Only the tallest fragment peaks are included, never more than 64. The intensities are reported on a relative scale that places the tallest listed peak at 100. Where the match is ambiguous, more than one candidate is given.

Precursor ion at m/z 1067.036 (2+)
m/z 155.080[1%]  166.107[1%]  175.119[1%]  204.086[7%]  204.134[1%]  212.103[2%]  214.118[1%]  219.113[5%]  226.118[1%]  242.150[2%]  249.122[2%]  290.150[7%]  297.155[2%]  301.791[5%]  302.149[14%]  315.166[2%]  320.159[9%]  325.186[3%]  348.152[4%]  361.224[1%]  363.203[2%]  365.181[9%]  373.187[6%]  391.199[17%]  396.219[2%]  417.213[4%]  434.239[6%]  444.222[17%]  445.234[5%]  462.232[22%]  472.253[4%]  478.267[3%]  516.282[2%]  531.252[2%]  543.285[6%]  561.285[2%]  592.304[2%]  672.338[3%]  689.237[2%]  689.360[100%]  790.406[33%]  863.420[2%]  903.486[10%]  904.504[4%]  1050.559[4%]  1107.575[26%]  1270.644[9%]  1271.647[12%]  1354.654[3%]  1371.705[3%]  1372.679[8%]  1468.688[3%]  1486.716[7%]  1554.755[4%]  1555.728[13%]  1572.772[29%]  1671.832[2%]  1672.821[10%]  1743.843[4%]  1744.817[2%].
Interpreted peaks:
b2-H2O 155.08
PN internal 212.10
FA internal 219.11
AAV internal 242.15
TF internal 249.12
FAA internal 290.15
b3-H2O 302.15
b3 320.16
PNL internal 325.19
y2-NH3 348.15
a4 363.20
y2 365.18
b4-H2O 373.19
b4 391.20
a5 434.24
b5-H2O 444.22
b5 462.23
y3 478.27
b6-H2O 543.29
y4 592.30
y5-NH3 672.34
y5 689.36
y6 790.41
b9 863.42
y7 903.49
y8 1050.56
y9 1107.58
y10 1270.64
y10 isotope 1271.65
y11-NH3 1354.65
y11 1371.71
y12-NH3 1468.69
y13-H2O 1554.76
y13-NH3 1555.73
y13 1572.77
y14 1671.83
Best match: ATFAAVSNTYGFLTPNLW(diox)K
ID confidence: probable, 90%
Protein's organism: Sordaria macrospora
Measured neutral mass: 2132.057 Da
Order taken from the database: A1-F3, S7-N8, W18-K19

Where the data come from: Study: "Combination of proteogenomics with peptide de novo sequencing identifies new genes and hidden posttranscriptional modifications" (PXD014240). Source organism: Sordaria macrospora. Recorded for this sample: strain: R19027 (wild type); genotype: wild type; genome: PRJNA391581; material: mycelium; time: 7 days; medium: BMM liquid medium; method: trypsin digestion, pH 8. The digest was prepared with trypsin.